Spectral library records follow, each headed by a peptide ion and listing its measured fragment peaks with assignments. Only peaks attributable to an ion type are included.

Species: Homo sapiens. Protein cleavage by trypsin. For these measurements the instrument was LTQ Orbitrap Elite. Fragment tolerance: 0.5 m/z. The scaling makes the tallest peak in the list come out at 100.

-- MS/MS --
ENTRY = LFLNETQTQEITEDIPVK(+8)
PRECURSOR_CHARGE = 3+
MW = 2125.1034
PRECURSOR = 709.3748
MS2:
261.25   6 b(2)
351.19   44 y(3)
352.20   5 y(3) isotope
374.28   6 b(3)
405.15   6 y(7)++
460.20   7 a(4)
464.32   25 y(4)
526.23   17 y(9)++
579.41   25 y(5)
581.33   21 y(10)-H2O++
594.23   22 b(10)-H2O++ or b(10)-NH3++
602.71   21 b(10)++
617.31   33 b(5)
631.96   20 y(11)-H2O++
700.36   100 b(6)-H2O
755.63   28 y(13)++
809.47   74 y(7)
810.50   25 y(7) isotope
822.98   12 b(14)-H2O++
831.77   19 b(14)++
846.53   19 b(7)
888.31   36 b(15)++
947.42   23 b(8)
1051.66   13 y(9)
1052.61   5 y(9) isotope
1204.59   26 b(10)
1205.63   18 b(10) isotope
1317.67   13 b(11)
1318.82   7 b(11) isotope
1662.86   6 b(14)
1663.90   5 b(14) isotope
Estimated confidence: near certain, 99%